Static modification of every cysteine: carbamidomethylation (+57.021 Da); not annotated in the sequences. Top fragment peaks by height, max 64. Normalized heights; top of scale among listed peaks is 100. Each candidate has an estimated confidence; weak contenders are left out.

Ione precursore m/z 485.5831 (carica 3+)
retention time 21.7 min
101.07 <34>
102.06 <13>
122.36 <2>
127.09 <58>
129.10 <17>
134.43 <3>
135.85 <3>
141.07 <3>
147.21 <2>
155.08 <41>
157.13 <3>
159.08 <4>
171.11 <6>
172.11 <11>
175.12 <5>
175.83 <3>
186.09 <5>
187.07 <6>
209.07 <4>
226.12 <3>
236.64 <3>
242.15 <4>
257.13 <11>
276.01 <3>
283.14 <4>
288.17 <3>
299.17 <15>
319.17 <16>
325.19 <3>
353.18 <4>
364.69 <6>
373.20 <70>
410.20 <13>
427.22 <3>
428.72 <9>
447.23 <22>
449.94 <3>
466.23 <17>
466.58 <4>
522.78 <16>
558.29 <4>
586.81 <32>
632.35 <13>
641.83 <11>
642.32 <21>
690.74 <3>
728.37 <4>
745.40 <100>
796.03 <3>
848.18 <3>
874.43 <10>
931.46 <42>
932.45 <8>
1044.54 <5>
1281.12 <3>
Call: (ac)-AEPALLPAAQM(ox)ER (confidence 75%)
Precursor neutral mass: 1453.727 Da
Peak labels:
101.07 imm Q
102.06 imm E
175.12 y1
466.23 y8^2
522.78 y9^2
558.29 y10^2
931.46 y8
1044.54 y9

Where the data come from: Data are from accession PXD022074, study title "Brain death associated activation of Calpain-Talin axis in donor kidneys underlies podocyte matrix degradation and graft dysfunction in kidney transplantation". The sample was prepared from Homo sapiens. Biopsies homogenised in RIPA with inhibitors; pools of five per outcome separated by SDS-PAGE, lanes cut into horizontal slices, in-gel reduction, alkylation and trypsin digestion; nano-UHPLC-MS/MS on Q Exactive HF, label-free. Recorded for this sample: run type: fraction series; material: kidney cortex biopsy, pooled; fraction: gel slice 03. Digest: trypsin. Mass spectrometer used: Q Exactive HF.